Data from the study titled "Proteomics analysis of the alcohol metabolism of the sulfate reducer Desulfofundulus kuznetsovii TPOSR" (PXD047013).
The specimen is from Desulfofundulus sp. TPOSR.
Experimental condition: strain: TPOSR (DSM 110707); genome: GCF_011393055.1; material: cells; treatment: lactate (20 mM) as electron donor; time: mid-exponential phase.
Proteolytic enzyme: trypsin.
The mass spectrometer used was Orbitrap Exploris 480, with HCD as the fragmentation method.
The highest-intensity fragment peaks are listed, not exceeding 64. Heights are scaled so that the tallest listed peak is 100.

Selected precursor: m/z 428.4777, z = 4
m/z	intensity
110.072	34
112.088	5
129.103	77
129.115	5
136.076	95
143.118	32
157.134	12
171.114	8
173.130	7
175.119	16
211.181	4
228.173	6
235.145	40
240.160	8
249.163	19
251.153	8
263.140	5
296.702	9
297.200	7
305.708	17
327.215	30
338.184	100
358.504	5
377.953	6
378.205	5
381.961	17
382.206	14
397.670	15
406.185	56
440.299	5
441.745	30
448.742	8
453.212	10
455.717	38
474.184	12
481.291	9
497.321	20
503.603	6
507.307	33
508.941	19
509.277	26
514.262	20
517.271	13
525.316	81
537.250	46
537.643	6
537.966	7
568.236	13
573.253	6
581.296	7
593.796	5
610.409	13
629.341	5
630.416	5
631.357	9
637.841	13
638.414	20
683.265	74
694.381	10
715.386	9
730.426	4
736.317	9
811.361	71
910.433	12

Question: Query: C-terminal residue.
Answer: The residue is arginine (R).

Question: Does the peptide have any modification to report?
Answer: The answer is no.

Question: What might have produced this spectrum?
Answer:
1. GLRPTLYVKDDDYR | 0.99

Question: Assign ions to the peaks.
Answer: 112.088 (immonium R-NH3); 129.115 (immonium R); 136.076 (immonium Y); 143.118 (a(2)); 171.114 (b(2)); 175.119 (y(1)); 228.173 (int. VK); 235.145 (int. YV-CO); 263.140 (int. YV); 327.215 (b(3)); 338.184 (y(2)); 358.504 (y(8)³⁺); 378.205 (int. TLY); 397.670 (y(6)-NH3²⁺); 406.185 (y(6)²⁺); 453.212 (y(3)); 455.717 (y(7)²⁺); 474.184 (int. KDDD); 497.321 (a(5)); 507.307 (b(5)-H2O); 514.262 (y(12)³⁺); 525.316 (b(5)); 537.250 (y(8)²⁺); 568.236 (y(4)); 593.796 (y(9)²⁺); 683.265 (y(5)); 811.361 (y(6)); 910.433 (y(7))

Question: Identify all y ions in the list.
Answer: y1, y2, y3, y4, y5, y6, y7, y8, y9 and y12.

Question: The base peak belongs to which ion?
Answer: Identity of m/z 338.184: y(2) - the last 2 residues (YR), charge 1+.